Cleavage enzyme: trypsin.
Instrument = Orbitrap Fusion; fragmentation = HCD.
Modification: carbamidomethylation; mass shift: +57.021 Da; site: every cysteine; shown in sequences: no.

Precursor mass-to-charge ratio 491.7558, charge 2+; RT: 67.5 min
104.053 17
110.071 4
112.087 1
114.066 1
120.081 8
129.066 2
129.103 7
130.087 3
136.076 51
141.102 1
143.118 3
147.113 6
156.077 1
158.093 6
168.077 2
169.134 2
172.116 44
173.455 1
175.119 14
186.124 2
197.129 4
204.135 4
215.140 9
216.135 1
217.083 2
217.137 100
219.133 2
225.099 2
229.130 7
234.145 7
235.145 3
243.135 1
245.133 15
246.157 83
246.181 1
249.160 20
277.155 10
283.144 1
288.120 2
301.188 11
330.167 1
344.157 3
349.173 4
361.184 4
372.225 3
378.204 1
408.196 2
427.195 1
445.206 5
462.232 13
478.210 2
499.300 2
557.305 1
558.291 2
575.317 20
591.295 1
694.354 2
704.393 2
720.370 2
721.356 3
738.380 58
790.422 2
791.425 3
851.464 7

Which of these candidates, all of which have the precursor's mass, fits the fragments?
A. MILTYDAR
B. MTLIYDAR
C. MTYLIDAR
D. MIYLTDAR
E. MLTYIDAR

Candidate D.

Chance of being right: 0.99
Assigned peaks:
175.119 → y1
246.157 → y2
361.184 → y3
462.232 → y4
575.317 → y5
738.380 → y6
851.464 → y7
245.133 → b2
408.196 → b3
158.093 → y1-NH3
229.130 → y2-NH3
344.157 → y3-NH3
445.206 → y4-NH3
557.305 → y5-H2O
558.291 → y5-NH3
720.370 → y6-H2O
721.356 → y6-NH3
217.137 → a2
197.129 → internal LT-H2O
215.140 → internal LT
217.083 → internal TD
249.160 → internal IY-CO
277.155 → internal IY
288.120 → internal TDA
330.167 → internal LTD
378.204 → internal YLT
104.053 → imm M
112.087 → imm R-NH3
136.076 → imm Y